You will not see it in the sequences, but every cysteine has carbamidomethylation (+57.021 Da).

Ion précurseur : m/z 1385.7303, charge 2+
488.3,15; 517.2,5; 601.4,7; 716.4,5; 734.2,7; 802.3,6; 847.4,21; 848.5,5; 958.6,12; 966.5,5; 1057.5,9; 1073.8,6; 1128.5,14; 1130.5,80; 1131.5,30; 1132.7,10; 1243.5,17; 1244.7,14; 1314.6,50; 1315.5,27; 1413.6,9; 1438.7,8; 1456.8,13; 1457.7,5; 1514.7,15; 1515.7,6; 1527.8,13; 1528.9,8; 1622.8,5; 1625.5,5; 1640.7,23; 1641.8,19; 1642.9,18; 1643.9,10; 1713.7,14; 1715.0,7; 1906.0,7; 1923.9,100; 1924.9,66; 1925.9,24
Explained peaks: 488.3 -> y4, 601.4 -> y5 +L, 716.4 -> y6 +D, 958.6 -> y9 +GAN, 1130.5 -> y11 +GD, 1243.5 -> y12 +I, 1314.6 -> y13 +A, 1413.6 -> y14 +V, 1514.7 -> y15 +T, 1713.7 -> y17 +AQ, 1923.9 -> y19 +PL, 734.2 -> b6, 847.4 -> b7 +I, 1057.5 -> b9 +PL, 1128.5 -> b10 +A, 1456.8 -> b13 +QTV, 1527.8 -> b14 +A, 1640.7 -> b15 +I, 1906.0 -> y19-H2O, 1438.7 -> b13-H2O, 1622.8 -> b15-H2O, 848.5 -> b7+i, 1131.5 -> y11+i, 1244.7 -> y12+i, 1315.5 -> y13+i, 1457.7 -> b13+i, 1515.7 -> y15+i, 1528.9 -> b14+i, 1641.8 -> b15+i, 1924.9 -> y19+i
Best candidate: LAQEYEIPLAQTVAIGDGANDLPMIK, probability 0.99
Molecular formula: C123H200N30O40S; Monoisotopic mass: 2769.4259 Da; Mass error: +7.3 ppm; Matched intensity: 86%; Bonds covered: 13 of 25; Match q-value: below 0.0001; Source protein: Phosphoserine phosphatase (serB, P0AGB1); Location: 256-281

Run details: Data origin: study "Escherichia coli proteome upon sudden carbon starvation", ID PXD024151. The sample was taken from Escherichia coli. Conditions of this sample: material: cells. Digestion enzyme: trypsin. Acquisition details: instrument LTQ Orbitrap Elite, fragmentation CID. The fragment scans are low resolution (about ±0.5 m/z).